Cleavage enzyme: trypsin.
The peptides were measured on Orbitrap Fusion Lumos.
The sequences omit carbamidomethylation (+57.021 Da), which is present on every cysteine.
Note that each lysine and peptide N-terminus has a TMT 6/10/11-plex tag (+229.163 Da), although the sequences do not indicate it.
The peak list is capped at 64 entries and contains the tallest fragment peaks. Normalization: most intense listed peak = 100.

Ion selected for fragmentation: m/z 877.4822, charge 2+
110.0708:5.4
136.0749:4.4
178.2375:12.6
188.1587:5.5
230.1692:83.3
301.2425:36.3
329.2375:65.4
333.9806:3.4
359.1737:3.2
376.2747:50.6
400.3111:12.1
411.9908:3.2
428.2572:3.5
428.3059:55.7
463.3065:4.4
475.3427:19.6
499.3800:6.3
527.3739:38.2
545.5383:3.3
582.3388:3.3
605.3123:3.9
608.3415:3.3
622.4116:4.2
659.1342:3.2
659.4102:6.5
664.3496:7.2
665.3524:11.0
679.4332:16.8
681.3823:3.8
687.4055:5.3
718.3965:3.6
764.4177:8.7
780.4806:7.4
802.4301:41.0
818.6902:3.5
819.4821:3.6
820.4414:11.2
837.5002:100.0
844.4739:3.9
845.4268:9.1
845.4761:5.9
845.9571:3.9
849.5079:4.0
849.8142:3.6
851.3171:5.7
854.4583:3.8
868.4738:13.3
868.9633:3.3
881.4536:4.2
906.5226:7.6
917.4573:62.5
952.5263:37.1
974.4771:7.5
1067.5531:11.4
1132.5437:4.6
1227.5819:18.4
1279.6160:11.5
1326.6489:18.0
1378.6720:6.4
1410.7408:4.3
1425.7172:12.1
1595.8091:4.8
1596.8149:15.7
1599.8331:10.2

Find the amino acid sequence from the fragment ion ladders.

The precursor appears at m/z 877.4822 with charge 2+; its neutral mass is 1752.950 Da.

The y ions, taken from the C-terminus, build up from water plus a proton (19.018):
y1 376.2747: +357.2569 = K(+229.16)
y2 475.3427: +99.0680 = V
y3 622.4116: +147.0689 = F
y4 679.4332: +57.0216 = G
y5 780.4806: +101.0474 = T
y6 837.5002: +57.0196 = G
y7 952.5263: +115.0261 = a gap consistent with D
y8 1067.5531: +115.0268 = D
y9 1227.5819: +160.0288 = C(+57.02)
y10 1326.6489: +99.0670 = V
y11 1425.7172: +99.0683 = V
Mass difference, last y ion to MH+: 328.24 = V with the terminal +229.16

b-ion ladder, read starting at the N-terminus, from a single proton (1.007):
b1 329.2375: +328.2302 = V with the terminal +229.16
b2 428.3059: +99.0684 = V
b3 527.3739: +99.0680 = V
b4 687.4055: +160.0316 = C(+57.02)
b5 802.4301: +115.0246 = D
b6 917.4573: +115.0272 = a gap consistent with D
b7 974.4771: +57.0198 = G
b9 1132.5437: +158.0666 = a gap that may be A + S, or G + T (this step gives no order)
b10 1279.6160: +147.0723 = F
b11 1378.6720: +99.0560 = V
Difference between MH+ less water and the last b ion: 357.27 = K(+229.16)

These singly charged ions give only part of the sequence: VVVCD<115.0272>GTGFVK.

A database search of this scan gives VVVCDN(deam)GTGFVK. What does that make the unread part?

115.0272: N(deam), 115.027 by calculation
The whole peptide comes to 1752.949 Da, against 1752.950 measured.

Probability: 99%
Fragment ions: tag ion = 230.1692 | a1 = 301.2425 | b1 = 329.2375 | VVC internal = 359.1737 | y1 = 376.2747 | a2 = 400.3111 | b2 = 428.3059 | y2 = 475.3427 | a3 = 499.3800 | b3 = 527.3739 | y3 = 622.4116 | a4 = 659.4102 | y4 = 679.4332 | b4 = 687.4055 | y5 = 780.4806 | b5 = 802.4301 | y6-H2O = 819.4821 | y6 = 837.5002 | p-H2O++ = 868.4738 | p-NH3++ = 868.9633 | b6 = 917.4573 | y7 = 952.5263 | b7 = 974.4771 | y8 = 1067.5531 | b9 = 1132.5437 | y9 = 1227.5819 | b10 = 1279.6160 | y10 = 1326.6489 | b11 = 1378.6720 | y11 = 1425.7172